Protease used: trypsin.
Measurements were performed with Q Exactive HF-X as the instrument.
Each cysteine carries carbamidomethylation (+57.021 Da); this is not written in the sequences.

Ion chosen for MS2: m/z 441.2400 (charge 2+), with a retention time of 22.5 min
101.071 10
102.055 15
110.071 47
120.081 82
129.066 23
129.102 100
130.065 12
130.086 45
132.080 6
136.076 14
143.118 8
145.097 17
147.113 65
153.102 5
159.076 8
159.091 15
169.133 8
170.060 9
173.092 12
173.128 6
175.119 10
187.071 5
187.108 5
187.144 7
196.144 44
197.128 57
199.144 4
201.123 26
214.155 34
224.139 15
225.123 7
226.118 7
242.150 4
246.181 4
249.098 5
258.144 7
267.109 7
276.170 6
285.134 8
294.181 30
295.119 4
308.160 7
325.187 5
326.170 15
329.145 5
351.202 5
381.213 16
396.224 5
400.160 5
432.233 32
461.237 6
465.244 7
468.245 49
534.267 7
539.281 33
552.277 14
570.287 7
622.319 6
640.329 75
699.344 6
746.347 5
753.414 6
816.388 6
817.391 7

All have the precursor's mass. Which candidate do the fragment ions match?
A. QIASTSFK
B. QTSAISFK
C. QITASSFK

Option C. Number of matched b and y ions: 6 for A, 4 for B and 8 for C.

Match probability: 0.99
Peak annotations:
101.071  a1
120.081  imm F
129.102  y1-H2O
130.086  y1-NH3
145.097  internal TA-CO
147.113  y1
159.076  internal AS
173.092  internal TA
214.155  a2
224.139  b2-H2O
225.123  b2-NH3
242.150  b2
276.170  y2-H2O
294.181  y2
325.187  b3-H2O
326.170  b3-NH3
381.213  y3
396.224  b4-H2O
432.233  parent-H2O^2+
468.245  y4
539.281  y5
570.287  b6-H2O
622.319  y6-H2O
640.329  y6
753.414  y7